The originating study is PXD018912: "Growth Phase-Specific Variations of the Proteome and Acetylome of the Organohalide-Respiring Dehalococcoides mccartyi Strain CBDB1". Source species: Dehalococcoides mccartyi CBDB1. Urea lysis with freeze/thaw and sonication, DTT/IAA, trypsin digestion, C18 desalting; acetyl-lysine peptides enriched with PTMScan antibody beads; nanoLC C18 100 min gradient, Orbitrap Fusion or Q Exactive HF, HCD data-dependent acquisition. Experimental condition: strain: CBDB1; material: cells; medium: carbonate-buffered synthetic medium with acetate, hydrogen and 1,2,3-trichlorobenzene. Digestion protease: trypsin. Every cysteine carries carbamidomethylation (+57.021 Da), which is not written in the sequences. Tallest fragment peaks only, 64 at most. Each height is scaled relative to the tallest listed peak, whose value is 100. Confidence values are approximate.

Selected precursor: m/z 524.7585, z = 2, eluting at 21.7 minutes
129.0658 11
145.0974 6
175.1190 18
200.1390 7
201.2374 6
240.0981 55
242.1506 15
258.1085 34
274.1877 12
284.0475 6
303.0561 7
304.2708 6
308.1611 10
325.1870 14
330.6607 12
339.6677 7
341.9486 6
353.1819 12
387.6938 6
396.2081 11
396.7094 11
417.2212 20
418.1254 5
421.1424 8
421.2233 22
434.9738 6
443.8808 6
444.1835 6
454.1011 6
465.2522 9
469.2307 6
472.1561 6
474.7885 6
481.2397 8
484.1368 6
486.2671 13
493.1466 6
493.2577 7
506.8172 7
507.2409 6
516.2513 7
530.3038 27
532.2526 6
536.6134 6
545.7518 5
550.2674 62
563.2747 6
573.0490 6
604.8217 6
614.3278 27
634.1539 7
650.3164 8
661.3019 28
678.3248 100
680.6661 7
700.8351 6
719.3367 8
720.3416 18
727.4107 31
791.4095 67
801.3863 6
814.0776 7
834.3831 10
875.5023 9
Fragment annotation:
m/z 175.12: y1
m/z 274.19: y2
m/z 421.22: y3
m/z 550.27: y4
m/z 678.32: y5
m/z 339.67: y5++
m/z 791.41: y6
m/z 396.21: y6++
m/z 258.11: b2
m/z 486.27: y4-CH4SO
m/z 532.25: y4-H2O
m/z 614.33: y5-CH4SO
m/z 661.30: y5-NH3
m/z 330.66: y5-H2O++
m/z 727.41: y6-CH4SO
m/z 387.69: y6-NH3++
m/z 240.10: b2-H2O
m/z 353.18: b3-H2O
m/z 481.24: b4-H2O
m/z 242.15: internal QI
m/z 396.71: y6++ 13C
Top hit: EQIQEM[+15.9949]VR
Est. probability: 99%
Not ruled out: none close
Modifications: oxidation on M6; Formula: C42H73N13O16S; Theoretical neutral mass: 1047.5019 Da; Error: +0.5 ppm; Cleavages seen: 6 of 7; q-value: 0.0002; Protein match: Crossover junction endodeoxyribonuclease RuvC (ruvC, Q3ZZK5); Organism: Dehalococcoides mccartyi; Neutral mass: 1047.502 Da